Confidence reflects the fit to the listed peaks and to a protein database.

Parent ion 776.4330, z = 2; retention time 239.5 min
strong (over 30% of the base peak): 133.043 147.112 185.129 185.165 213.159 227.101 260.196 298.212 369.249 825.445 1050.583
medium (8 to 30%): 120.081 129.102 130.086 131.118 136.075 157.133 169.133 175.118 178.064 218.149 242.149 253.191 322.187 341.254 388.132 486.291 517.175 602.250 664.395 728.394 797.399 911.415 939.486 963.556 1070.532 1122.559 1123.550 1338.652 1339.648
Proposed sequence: AILALMNPPAVQDAK
Estimated probability: 99%
PTMs: none; Error: +1.5 ppm; Share of listed intensity explained: 39%; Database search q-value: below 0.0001; Observed mass: 1550.851 Da; Residues the ladder does not order: A1-I2, P9-D13
Peak assignments:
mz,ion
825.445,y(8)+
369.249,b(4)+
298.212,b(3)+
185.129,b(2)+
147.112,y(1)+
939.486,y(9)+
129.102,y(1)-H2O+
1070.532,y(10)+
157.133,a(2)+
728.394,y(7)+
130.086,y(1)-NH3+
218.149,y(2)+
341.254,a(4)+

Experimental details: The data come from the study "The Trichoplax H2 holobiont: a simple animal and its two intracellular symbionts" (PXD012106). Origin (species): Trichoplax sp. H2. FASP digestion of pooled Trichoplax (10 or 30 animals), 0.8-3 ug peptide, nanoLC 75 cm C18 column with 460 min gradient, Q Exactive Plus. Digested with trypsin. Fragmentation was done with HCD.